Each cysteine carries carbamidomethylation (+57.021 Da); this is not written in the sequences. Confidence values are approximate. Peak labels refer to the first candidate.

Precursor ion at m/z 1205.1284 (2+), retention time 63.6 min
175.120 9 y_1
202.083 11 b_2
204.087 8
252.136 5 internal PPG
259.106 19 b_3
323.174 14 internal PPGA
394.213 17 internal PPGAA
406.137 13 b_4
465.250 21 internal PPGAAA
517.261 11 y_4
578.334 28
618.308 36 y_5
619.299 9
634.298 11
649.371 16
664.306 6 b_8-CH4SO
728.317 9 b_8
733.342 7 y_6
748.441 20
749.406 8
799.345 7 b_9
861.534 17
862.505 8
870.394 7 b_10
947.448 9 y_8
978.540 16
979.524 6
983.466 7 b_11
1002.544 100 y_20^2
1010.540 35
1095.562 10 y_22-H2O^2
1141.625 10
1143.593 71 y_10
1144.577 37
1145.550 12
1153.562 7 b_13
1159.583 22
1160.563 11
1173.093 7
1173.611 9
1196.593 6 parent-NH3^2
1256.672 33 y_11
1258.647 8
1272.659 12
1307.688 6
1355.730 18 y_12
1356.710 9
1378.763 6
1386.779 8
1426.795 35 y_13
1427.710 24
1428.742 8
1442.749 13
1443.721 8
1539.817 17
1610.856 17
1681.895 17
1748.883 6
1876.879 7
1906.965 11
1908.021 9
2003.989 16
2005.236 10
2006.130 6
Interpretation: NSGM(ox)PPGAAAIAVLPVTLDTPMNR
Confidence: 99%
Mods: oxidation on M4
Molecular formula: C103H173N29O33S2
Monoisotopic mass: 2408.2192 Da
Precursor mass error: +9.6 ppm
Matched intensity: 49%
Backbone bonds with an ion: 15 of 23
Protein match: Dihydropteridine reductase (QDPR, P09417)
Residues: 168-191
Observed mass: 2408.242 Da

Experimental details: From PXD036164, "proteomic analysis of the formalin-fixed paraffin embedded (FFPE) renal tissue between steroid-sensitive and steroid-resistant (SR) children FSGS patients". The specimen is from Homo sapiens. Experimental condition: material: kidney biopsy, formalin-fixed paraffin-embedded; clinical group: focal segmental glomerulosclerosis (children). Protein digestion was performed with trypsin. Mass spectrometer: Q Exactive HF. Fragmentation method: HCD.